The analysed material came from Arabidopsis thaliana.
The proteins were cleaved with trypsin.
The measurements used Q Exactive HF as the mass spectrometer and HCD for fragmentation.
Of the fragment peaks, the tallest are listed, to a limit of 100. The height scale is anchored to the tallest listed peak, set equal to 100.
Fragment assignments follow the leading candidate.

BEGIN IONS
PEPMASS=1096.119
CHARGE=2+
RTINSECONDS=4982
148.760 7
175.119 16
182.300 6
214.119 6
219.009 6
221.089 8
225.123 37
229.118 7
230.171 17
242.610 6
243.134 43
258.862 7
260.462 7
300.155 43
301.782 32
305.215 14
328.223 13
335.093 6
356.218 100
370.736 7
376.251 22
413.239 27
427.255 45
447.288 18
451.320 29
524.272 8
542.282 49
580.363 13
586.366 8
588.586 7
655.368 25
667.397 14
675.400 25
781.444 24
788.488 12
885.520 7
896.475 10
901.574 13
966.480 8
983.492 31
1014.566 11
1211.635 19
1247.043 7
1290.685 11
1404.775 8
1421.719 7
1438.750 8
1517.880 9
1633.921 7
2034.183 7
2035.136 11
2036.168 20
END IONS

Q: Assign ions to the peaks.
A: y1 +R = 175.119, y5 = 586.366, y8 +GLE = 885.520, y9 +E = 1014.566, y11 +FE = 1290.685, b1 +[+304.2071]-A = 376.251, b2 +A = 447.288, b4 +LD = 675.400, b5 +L = 788.488, b6 +I = 901.574, whole tag = 305.215

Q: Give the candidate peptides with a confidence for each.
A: {"[+304.2071]-AALDLIFEEGLENIIAR": "99%"}

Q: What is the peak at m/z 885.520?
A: m/z 885.520, ion y8, the last 8 residues (GLENIIAR), charge 1+.

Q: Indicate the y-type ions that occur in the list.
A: y1, y5, y8, y9 and y11.

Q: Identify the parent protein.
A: Serine--glyoxylate aminotransferase (AGT1, Q56YA5), residues 261 to 277 (not unique: other genes encoding it, 1).

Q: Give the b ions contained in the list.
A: b1, b2, b4, b5 and b6.